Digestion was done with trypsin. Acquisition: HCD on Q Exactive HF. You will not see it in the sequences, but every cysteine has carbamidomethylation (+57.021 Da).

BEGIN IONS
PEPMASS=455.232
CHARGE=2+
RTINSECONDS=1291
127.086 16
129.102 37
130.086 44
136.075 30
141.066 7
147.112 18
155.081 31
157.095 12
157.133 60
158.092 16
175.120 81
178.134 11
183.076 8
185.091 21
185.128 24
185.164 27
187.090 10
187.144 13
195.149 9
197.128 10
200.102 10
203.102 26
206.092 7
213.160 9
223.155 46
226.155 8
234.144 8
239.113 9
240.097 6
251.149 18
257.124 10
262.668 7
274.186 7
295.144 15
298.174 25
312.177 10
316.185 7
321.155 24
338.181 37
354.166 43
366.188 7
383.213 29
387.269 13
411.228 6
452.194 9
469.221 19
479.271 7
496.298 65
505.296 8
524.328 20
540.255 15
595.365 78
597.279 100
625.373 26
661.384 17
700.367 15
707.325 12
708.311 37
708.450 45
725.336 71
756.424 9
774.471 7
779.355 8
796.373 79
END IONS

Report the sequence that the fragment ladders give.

A neutral mass of 908.449 Da follows from the precursor at m/z 455.232 with charge 2+.

Here is the y series, read from the C-terminus and starting from water plus a proton (19.018):
y1 175.120: +156.102 = R
y2 338.181: +163.061 = Y
y3 469.221: +131.040 = M
y4 540.255: +71.034 = A
y5 597.279: +57.024 = G
y6 725.336: +128.057 = Q
y7 796.373: +71.037 = A
Taking the last y ion from MH+ leaves 113.08 = L/I

Spectrum assigned to IAQGAMYR (calc. 908.454 Da). The masses do not tell L from I, so that choice is not read from the ladders.

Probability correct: 99%
Fragment assignments:
| m/z | ion |
|---|---|
| 136.075 | immonium Y |
| 157.133 | a2 |
| 158.092 | y1-NH3 |
| 175.120 | y1 |
| 185.128 | b2 |
| 200.102 | AQ internal |
| 257.124 | AQG internal |
| 321.155 | y2-NH3 |
| 338.181 | y2 |
| 452.194 | y3-NH3 |
| 469.221 | y3 |
| 540.255 | y4 |
| 597.279 | y5 |
| 708.311 | y6-NH3 |
| 725.336 | y6 |
| 779.355 | y7-NH3 |
| 796.373 | y7 |